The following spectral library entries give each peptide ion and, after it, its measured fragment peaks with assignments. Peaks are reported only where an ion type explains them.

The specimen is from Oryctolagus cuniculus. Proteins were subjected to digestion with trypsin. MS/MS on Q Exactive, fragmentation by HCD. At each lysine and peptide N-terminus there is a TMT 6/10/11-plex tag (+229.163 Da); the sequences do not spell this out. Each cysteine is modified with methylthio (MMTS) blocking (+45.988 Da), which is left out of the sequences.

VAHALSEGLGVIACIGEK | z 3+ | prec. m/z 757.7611
497.779 / 100 b8^2
582.832 / 86 b10^2
562.339 / 70 y3
304.689 / 55 b4^2
269.171 / 50 b3^2
230.170 / 36 tag ion
608.371 / 36 b4
895.458 / 33 y6
537.335 / 32 b3
376.275 / 32 y1
395.742 / 29 b6-H2O^2
824.420 / 28 y5
721.455 / 25 b5
404.747 / 22 b6^2
554.321 / 22 b9^2
675.423 / 22 y4
469.269 / 19 b7^2
361.231 / 19 b5^2
505.318 / 18 y2
1008.541 / 17 y7
400.275 / 16 b2
274.103 / 14 int. SEG
460.264 / 13 b7-H2O^2
110.071 / 10 imm H
329.239 / 10 b1
994.548 / 9 b8
1164.651 / 9 b10
632.368 / 9 b11^2
488.774 / 9 b8-H2O^2
185.128 / 8 int. AL
573.827 / 7 b10-H2O^2
509.339 / 6 a3
Conf.: very strong, 99%